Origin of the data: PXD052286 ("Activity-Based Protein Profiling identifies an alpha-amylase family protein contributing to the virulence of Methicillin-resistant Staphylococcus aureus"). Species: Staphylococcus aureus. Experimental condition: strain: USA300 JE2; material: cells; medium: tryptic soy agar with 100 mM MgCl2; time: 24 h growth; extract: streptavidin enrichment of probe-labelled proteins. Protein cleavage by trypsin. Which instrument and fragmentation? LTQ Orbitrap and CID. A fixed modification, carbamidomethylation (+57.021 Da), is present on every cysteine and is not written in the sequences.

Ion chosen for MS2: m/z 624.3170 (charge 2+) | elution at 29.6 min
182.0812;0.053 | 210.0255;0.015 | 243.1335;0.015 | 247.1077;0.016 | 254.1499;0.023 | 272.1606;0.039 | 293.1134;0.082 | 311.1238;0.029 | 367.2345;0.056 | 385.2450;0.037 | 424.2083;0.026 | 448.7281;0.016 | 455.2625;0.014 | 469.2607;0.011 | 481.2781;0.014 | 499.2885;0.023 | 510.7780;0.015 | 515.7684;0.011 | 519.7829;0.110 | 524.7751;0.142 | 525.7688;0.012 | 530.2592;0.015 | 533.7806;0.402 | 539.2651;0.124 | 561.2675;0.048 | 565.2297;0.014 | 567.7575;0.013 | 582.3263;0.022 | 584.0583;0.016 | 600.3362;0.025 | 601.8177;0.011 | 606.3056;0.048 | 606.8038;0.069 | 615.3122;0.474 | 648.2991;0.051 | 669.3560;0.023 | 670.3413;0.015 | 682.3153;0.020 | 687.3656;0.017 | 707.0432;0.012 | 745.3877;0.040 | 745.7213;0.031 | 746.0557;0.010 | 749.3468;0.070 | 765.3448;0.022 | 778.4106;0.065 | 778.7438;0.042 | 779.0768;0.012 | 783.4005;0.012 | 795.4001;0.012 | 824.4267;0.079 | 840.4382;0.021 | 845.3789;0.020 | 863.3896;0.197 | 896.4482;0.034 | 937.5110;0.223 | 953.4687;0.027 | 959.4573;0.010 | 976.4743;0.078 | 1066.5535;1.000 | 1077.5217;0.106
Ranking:
1) GITINTSHIEY (prob. 0.99)
PTMs: none
Formula: C55H86N14O19
Calculated monoisotopic mass: 1246.6194 Da
Error: +0.1 ppm
Share of listed intensity explained: 83%
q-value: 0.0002
From protein: Elongation factor Tu (tuf, P64028)
Residues: 60-70
Organism: Staphylococcus aureus
Observed mass: 1246.619 Da
Termini: one end was not made by the enzyme
Residues whose order the peaks leave open: G1-I2
Peak annotations: 182.0812 y1, 311.1238 y2, 424.2083 y3, 561.2675 y4, 648.2991 y5, 749.3468 y6, 863.3896 y7, 976.4743 y8, 1077.5217 y9, 539.2651 y9++, 272.1606 b3, 385.2450 b4, 499.2885 b5, 600.3362 b6, 687.3656 b7, 824.4267 b8, 937.5110 b9, 469.2607 b9++, 1066.5535 b10, 533.7806 b10++, 293.1134 y2-H2O, 845.3789 y7-H2O, 530.2592 y9-H2O++, 254.1499 b3-H2O, 367.2345 b4-H2O, 481.2781 b5-H2O, 582.3263 b6-H2O, 669.3560 b7-H2O, 670.3413 b7-NH3, 524.7751 b10-H2O++, 615.3122 p-H2O++, 243.1335 int. IE